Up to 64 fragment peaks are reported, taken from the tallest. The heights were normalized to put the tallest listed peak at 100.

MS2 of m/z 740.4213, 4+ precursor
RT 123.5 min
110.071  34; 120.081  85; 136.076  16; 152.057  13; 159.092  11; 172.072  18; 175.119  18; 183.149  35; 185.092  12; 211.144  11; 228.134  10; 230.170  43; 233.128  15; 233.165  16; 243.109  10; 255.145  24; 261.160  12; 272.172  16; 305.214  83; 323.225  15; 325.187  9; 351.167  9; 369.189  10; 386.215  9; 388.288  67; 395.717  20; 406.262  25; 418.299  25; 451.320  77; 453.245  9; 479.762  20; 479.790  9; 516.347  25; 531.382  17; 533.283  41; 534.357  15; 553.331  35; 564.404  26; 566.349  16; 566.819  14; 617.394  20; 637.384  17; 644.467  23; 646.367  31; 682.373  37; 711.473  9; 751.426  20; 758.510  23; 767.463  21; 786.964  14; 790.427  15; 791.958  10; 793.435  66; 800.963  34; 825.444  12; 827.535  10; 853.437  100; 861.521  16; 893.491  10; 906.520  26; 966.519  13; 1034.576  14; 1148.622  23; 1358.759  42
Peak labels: 175.119 [y(1)], 272.172 [y(2)], 386.215 [y(3)], 533.283 [y(4)], 646.367 [y(5)], 793.435 [y(6)], 906.520 [y(7)], 1034.576 [y(9)], 1148.622 [y(10)], 1358.759 [y(12)], 406.262 [b(1)], 553.331 [b(2)], 682.373 [b(3)], 853.437 [b(5)], 966.519 [b(6)], 800.963 [b(9)(2+)], 255.145 [y(2)-NH3], 369.189 [y(3)-NH3], 791.958 [b(9)-H2O(2+)], 825.444 [a(5)], 172.072 [int(GN)], 183.149 [int(PI-CO)], 211.144 [int(PI)], 228.134 [int(NL)], 233.165 [int(IF-CO)], 243.109 [int(NGA)], 261.160 [int(IF)], 325.187 [int(PIN)], 453.245 [int(PINGA)], 516.347 [int(TK(+304.21)-H2O)], 534.357 [int(TK(+304.21))], 120.081 [imm(F)], 305.214 [intact tag]
Suggested sequence: (+304.21)-TFEGNLTTK(+304.21)PINGAIFIFNPR
Confidence in the match: high, 99%
Calculated mass: 2957.6624 Da
Precursor error: -2.1 ppm
Cleavages seen: 15 of 20
From protein: Pre-mRNA-processing-splicing factor 8 (PRPF8, Q6P2Q9)
Protein's organism: Homo sapiens
Observed mass: 2957.656 Da
Order not fixed by the main ion series: G4-N5, T7-K9, P10-I11, G13-A14

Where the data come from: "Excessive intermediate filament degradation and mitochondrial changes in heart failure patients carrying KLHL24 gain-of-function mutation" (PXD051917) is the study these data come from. The sample was obtained from Homo sapiens. The study asks how a gain-of-function mutation in the ubiquitin ligase adaptor KLHL24 causes heart failure. It compares patient-derived induced pluripotent stem cell cardiomyocytes carrying the mutation with gene-repaired isogenic controls by TMT proteomics, and patient left ventricle tissue with control tissue by label-free proteomics. For digestion, trypsin was used. Fragmentation by HCD; spectra measured on Orbitrap Exploris 480.